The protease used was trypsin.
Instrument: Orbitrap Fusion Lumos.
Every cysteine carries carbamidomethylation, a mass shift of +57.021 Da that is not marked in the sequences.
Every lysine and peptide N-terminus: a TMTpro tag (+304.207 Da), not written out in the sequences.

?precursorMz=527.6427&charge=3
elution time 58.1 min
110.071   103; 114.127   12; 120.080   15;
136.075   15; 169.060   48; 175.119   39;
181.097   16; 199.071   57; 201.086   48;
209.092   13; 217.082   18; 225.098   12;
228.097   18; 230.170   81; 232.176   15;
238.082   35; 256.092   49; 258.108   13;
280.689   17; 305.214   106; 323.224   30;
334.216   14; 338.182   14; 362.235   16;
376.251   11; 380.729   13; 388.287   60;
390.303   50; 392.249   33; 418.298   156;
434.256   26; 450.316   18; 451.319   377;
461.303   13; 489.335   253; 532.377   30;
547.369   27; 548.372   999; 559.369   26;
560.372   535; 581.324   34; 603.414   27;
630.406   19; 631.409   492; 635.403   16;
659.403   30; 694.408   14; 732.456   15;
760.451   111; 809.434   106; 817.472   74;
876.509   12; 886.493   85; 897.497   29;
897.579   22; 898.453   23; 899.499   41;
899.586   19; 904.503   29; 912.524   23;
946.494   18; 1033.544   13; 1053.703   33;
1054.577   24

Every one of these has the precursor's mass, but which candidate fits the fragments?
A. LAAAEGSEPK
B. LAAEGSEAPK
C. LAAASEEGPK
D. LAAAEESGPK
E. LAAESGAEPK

Option: A; peptide: LAAAEGSEPK. Matched b and y ions: 10 for A, 6 for B, 7 for C, 8 for D and 7 for E.

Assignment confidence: near certain, 99%
Matched peaks: 451.32 (y1) | 548.37 (y2) | 418.30 (b1) | 489.34 (b2) | 560.37 (b3) | 631.41 (b4) | 760.45 (b5) | 817.47 (b6) | 904.50 (b7) | 1033.54 (b8) | 659.40 (y3-H2O) | 886.49 (b7-H2O) | 390.30 (a1) | 532.38 (a3) | 603.41 (a4) | 732.46 (a5) | 876.51 (a7) | 199.07 (internal SE-H2O) | 201.09 (internal AE) | 217.08 (internal SE) | 258.11 (internal AEG) | 305.21 (whole tag)